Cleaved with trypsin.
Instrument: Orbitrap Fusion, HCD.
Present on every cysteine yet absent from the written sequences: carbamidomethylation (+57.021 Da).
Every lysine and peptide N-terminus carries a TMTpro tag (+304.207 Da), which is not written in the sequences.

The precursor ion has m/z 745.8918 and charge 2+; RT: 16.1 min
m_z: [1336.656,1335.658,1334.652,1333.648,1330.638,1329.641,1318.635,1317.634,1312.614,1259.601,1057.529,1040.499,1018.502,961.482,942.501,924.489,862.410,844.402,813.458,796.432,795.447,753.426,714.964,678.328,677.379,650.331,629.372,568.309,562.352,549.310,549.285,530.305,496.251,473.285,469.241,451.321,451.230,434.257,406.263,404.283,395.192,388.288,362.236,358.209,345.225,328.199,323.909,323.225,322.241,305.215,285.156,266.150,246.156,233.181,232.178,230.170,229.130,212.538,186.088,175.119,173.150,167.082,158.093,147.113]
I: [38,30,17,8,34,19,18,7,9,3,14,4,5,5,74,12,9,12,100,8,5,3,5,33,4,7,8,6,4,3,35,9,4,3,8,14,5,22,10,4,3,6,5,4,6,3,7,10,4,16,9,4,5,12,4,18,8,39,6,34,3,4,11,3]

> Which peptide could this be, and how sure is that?
EDEPSVGQVAR
Confidence: 0.99

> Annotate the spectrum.
y1: 175.119
y2: 246.156
y3: 345.225
y4: 473.285
y5: 530.305
y6: 629.372
y8: 813.458
y9: 942.501
y10: 1057.529
b1: 434.257
b2: 549.285
b3: 678.328
b5: 862.410
b6: 961.482
b7: 1018.502
y1-NH3: 158.093
y2-NH3: 229.130
y3-NH3: 328.199
y8-H2O: 795.447
y8-NH3: 796.432
y9-H2O: 924.489
y10-NH3: 1040.499
b5-H2O: 844.402
a1: 406.263
a3: 650.331
int. GQ: 186.088
int. VGQ: 285.156
int. PSVGQ: 469.241
int. PSVGQV: 568.309
whole tag: 305.215

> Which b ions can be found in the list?
b1, b2, b3, b5, b6 and b7.